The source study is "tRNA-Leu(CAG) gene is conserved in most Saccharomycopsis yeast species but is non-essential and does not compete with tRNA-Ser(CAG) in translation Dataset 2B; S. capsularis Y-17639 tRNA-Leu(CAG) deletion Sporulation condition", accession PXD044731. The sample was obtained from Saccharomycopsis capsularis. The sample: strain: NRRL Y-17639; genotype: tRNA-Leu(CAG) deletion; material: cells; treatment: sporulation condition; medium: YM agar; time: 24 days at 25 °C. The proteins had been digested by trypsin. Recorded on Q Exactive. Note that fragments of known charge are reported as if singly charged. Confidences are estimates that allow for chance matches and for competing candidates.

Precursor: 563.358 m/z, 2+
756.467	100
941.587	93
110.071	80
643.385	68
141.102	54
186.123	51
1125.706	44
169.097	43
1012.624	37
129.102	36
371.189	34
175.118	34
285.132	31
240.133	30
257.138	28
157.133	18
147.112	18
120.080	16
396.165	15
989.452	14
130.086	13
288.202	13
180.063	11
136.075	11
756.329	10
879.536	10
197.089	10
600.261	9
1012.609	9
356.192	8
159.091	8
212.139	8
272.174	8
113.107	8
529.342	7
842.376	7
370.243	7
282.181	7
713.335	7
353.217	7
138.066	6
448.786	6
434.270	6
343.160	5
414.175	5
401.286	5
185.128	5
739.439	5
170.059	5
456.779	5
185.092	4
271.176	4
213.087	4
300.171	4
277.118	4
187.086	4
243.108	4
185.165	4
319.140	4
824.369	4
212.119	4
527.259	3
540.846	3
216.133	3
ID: LAK[Carbamidomethyl]LNQILR
ID confidence: favoured, 75%
Lower-ranked matches: LAK[Carbamidomethyl]LNQLLR (outside chance, 10%)
I/L variants: identical fragment masses.
Peaks accounted for (first sequence):
- y6, 756.467
- y7, 941.587
- y5, 643.385
- precursor, 1125.706
- y8, 1012.624
- y1, 175.118
- a2, 157.133
- y2, 288.202
- LNQ internal, 356.192
- y4, 529.342
- b3, 370.243
- b3-NH3, 353.217
- y3, 401.286
- b2, 185.128
- y6-NH3, 739.439
- y2-NH3, 271.176